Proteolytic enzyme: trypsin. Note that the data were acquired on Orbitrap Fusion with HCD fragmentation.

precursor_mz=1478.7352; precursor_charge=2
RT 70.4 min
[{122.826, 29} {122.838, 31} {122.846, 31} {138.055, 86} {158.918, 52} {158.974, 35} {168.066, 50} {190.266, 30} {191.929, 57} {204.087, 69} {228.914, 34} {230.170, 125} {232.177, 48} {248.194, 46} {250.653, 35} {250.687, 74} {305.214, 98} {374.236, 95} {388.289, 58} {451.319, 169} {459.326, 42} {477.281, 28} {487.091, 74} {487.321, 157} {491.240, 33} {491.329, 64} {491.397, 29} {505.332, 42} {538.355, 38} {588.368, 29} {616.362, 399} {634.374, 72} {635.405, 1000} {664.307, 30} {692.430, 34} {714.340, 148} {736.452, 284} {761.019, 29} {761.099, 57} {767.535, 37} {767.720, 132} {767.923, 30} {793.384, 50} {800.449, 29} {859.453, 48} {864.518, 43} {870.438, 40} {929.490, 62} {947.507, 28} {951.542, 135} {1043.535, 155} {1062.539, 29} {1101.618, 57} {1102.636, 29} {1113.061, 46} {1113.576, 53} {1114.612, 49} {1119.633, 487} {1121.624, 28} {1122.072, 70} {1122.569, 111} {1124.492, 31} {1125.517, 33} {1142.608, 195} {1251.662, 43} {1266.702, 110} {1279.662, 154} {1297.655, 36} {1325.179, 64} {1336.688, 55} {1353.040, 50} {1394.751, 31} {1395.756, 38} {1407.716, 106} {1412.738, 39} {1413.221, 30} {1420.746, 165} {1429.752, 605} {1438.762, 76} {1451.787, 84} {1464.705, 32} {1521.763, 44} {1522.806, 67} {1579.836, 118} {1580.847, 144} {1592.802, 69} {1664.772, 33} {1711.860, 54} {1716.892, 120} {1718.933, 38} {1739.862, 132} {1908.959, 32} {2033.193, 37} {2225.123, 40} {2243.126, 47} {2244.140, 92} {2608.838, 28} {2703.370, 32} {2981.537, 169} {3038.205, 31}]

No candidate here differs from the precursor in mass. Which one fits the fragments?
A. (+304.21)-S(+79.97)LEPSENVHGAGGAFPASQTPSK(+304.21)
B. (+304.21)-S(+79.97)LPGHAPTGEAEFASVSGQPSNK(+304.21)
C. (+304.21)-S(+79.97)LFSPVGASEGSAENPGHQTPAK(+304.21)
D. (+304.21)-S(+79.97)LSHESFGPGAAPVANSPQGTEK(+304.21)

Choose A, (+304.21)-S(+79.97)LEPSENVHGAGGAFPASQTPSK(+304.21). Matched b and y ion counts: 16 for A, 1 for B, 3 for C and 1 for D.

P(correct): 99%
Ion assignments: 635.405 y3, 1429.752 parent-98^2, 1119.633 y8, 616.362 b3-98, 736.452 y4, 1142.608 b8-98, 451.319 y1, 487.321 b2-98, 1043.535 b7-98, 1279.662 b9-98, 714.340 b3, 1580.847 y14 isotope, 951.542 y6, 1739.862 b15-98, 1716.892 y15, 1579.836 y14, 1122.569 y20^2 isotope, 1266.702 y9, 1407.716 b11-98, 305.214 cleaved tag, 2244.140 y20 isotope, 1451.787 y12, 1122.072 y20^2, 1592.802 b14-98, 1522.806 y13, 929.490 b6-98, 1101.618 y8-18, 1336.688 b10-98, 793.384 b4-18, 2243.126 y20, 1113.061 y20-18^2, 1521.763 b13-98, 864.518 y5, 2225.123 y20-18, 870.438 b15-98^2, 1395.756 y11 isotope, 538.355 y2, 1394.751 y11, 1124.492 b7-17, 664.307 PSENVH internal, 800.449 b5-98